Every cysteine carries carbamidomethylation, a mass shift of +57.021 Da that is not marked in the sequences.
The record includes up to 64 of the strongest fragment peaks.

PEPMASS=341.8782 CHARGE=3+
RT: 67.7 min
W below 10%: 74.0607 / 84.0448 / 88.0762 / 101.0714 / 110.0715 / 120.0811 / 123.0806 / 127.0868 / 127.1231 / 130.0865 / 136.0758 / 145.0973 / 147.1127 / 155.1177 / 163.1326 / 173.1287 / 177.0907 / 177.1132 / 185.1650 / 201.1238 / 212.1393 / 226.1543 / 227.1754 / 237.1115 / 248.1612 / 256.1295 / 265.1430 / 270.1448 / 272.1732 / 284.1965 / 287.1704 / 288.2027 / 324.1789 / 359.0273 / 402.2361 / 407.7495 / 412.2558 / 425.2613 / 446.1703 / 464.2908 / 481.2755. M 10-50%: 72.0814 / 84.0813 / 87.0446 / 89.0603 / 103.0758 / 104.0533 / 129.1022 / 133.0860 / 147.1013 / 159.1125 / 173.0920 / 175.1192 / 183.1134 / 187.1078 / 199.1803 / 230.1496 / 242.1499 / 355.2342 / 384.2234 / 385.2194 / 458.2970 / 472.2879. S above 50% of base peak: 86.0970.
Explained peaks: 147.1127: y1, 74.0607: y1 2+, 248.1612: y2, 402.2361: y4, 227.1754: b2, 355.2342: b3, 129.1022: y1-H2O, 130.0865: y1-NH3, 230.1496: y2-H2O, 287.1704: y3-H2O, 384.2234: y4-H2O, 481.2755: y5-H2O, 270.1448: y6-NH3 2+, 199.1803: a2, 256.1295: PGT internal, 412.2558: LQLG internal, 84.0448: immonium Q-NH3, 84.0813: immonium K-NH3, 86.0970: immonium L/I, 101.0714: immonium Q
Sequence: ILQLGPPGTK, probability 99%
Theoretical neutral mass: 1022.6124 Da
Mass error: +0.3 ppm
Intensity explained: 40%
Observed mass: 1022.613 Da

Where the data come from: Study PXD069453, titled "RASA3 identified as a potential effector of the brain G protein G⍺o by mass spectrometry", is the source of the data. The sample was prepared from Mus musculus. The sample: material: whole brain lysate immunoprecipitate; treatment: anti-Gαo IP, GDP; dose: 100 µM nucleotide; extract: gel plug in-gel tryptic digest. Proteins were cut into peptides with trypsin. Note that the data were acquired on Q Exactive Plus with HCD fragmentation.